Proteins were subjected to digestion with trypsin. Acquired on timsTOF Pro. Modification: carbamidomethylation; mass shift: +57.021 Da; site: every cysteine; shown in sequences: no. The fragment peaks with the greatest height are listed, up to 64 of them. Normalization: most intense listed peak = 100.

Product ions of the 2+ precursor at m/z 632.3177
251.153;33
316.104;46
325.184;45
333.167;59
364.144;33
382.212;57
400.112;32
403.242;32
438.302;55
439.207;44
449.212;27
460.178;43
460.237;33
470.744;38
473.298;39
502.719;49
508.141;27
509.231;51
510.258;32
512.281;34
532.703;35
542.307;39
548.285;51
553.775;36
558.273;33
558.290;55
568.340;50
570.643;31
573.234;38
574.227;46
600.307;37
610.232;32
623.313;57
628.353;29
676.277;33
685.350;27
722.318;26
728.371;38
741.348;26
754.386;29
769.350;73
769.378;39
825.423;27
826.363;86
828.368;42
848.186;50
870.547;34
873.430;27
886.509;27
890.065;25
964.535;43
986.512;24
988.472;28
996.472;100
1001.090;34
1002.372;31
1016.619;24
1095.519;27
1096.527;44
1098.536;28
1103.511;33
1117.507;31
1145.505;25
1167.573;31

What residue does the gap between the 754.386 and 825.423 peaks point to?
gap=71.037; residue=alanine (A); residue mass=71.037

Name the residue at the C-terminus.
K, that is, lysine.

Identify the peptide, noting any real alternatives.
PAVGIGCVAYEK (0.99)

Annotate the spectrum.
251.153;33 none
316.104;46 none
325.184;45 b4
333.167;59 none
364.144;33 none
382.212;57 none
400.112;32 none
403.242;32 none
438.302;55 none
439.207;44 y3
449.212;27 none
460.178;43 none
460.237;33 none
470.744;38 none
473.298;39 none
502.719;49 none
508.141;27 none
509.231;51 none
510.258;32 y4
512.281;34 none
532.703;35 none
542.307;39 none
548.285;51 y10++
553.775;36 none
558.273;33 none
558.290;55 none
568.340;50 none
570.643;31 none
573.234;38 none
574.227;46 none
600.307;37 none
610.232;32 none
623.313;57 precursor-H2O++
628.353;29 none
676.277;33 none
685.350;27 none
722.318;26 none
728.371;38 none
741.348;26 none
754.386;29 b8
769.350;73 y6
769.378;39 none
825.423;27 b9
826.363;86 y7
828.368;42 none
848.186;50 none
870.547;34 none
873.430;27 none
886.509;27 none
890.065;25 none
964.535;43 none
986.512;24 none
988.472;28 b10
996.472;100 y9
1001.090;34 none
1002.372;31 none
1016.619;24 none
1095.519;27 none
1096.527;44 none
1098.536;28 none
1103.511;33 none
1117.507;31 b11
1145.505;25 none
1167.573;31 none

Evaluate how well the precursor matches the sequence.
Using the theoretical m/z of 632.3237, one obtains an error of -9.5 ppm.

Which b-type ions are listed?
b4, b8, b9, b10 and b11.

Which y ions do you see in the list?
y3, y4, y6, y7, y9 and y10.